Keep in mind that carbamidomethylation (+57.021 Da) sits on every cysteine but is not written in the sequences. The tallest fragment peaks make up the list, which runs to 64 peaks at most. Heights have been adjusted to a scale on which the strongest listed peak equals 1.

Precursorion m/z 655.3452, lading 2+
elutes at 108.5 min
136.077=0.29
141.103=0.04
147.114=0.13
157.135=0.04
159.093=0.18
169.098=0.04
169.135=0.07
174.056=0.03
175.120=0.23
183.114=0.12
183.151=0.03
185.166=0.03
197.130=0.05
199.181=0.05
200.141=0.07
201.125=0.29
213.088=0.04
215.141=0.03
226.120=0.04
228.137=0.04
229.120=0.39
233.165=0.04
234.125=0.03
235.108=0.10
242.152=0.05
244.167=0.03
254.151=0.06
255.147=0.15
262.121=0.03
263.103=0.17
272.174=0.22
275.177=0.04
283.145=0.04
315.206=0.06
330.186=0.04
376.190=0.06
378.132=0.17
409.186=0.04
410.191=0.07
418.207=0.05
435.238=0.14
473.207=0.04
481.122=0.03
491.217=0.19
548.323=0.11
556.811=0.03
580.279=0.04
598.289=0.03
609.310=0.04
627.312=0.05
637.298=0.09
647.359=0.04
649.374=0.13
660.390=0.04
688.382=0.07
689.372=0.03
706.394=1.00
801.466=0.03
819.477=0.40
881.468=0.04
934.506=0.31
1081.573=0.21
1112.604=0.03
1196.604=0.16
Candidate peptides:
1. LDFDIGTLYPR	high
Chemical formula: C61H92N14O18
Calculated monoisotopic mass: 1308.6714 Da
Error: +3.4 ppm
Backbone bonds with an ion: 10 of 10
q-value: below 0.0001
Peak annotations:
immonium Y	136.08
y1	175.12
int(TL-H2O)	197.13
a2	201.13
int(TL)	215.14
b2	229.12
int(DF-CO)	235.11
y2-NH3	255.15
int(DF)	263.10
y2	272.17
b3	376.19
int(DFD)	378.13
y3-NH3	418.21
y3	435.24
b4-H2O	473.21
b4	491.22
y4	548.32
y5	649.37
y6-H2O	688.38
y6-NH3	689.37
y6	706.39
y7-H2O	801.47
y7	819.48
y8	934.51
y9	1081.57
y10	1196.60

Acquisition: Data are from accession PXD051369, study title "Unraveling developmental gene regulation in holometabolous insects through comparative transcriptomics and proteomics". The sample was sourced from Bombyx mori. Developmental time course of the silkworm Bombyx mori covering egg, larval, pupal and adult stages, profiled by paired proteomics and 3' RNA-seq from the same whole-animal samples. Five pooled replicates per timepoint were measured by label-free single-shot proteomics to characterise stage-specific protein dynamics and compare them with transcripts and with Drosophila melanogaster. Digestion of the proteins employed trypsin. Peptides were fragmented with HCD and the spectra were recorded on Orbitrap Exploris 480.